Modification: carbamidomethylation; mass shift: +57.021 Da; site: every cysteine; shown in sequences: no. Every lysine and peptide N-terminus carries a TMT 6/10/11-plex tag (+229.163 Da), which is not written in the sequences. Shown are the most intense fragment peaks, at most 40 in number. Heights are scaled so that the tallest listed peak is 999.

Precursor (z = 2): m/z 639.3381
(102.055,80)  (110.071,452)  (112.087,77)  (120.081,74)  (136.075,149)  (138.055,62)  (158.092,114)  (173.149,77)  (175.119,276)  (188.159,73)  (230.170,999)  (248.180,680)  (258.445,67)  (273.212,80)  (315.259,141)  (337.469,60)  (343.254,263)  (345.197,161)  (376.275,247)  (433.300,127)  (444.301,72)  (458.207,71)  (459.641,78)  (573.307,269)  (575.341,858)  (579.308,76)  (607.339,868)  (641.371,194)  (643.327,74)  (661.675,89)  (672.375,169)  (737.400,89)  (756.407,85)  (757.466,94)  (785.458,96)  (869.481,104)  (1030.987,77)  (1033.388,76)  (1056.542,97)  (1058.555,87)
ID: DIDVIM(ox)GGGR (fairly high, 90%)
Modifications: oxidation on M6
Formula: C50[13C]4H93N14[15N]O18S
Calculated mass: 1276.6648 Da
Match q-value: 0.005
Neutral mass: 1276.662 Da
Peak assignments:
y1: 175.119
b1: 345.197
b3: 573.307
b4: 672.375
b5: 785.458
y1-NH3: 158.092
y7-CH4SO: 641.371
y9-CH4SO: 869.481
a5: 757.466
parent-CH4SO^2: 607.339
Imm-R-NH3: 112.087
tag ion: 230.170

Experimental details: The sample is from Mus musculus. Primary mouse lung fibroblasts were adapted for two weeks to different temperatures and medium osmolarities to study proteome and phosphoproteome adaptation to changes in water potential. Ten samples (five conditions in duplicate) were TMT-labelled, pooled and fractionated. Experimental condition: material: primary lung fibroblasts; tmt channels: control, hypoosmotic, hyperosmotic, low temperature, high temperature (duplicates) mixed in one run. Peptides were generated by digestion with trypsin. The peptide ions were fragmented by HCD; the mass spectrometer was Q Exactive.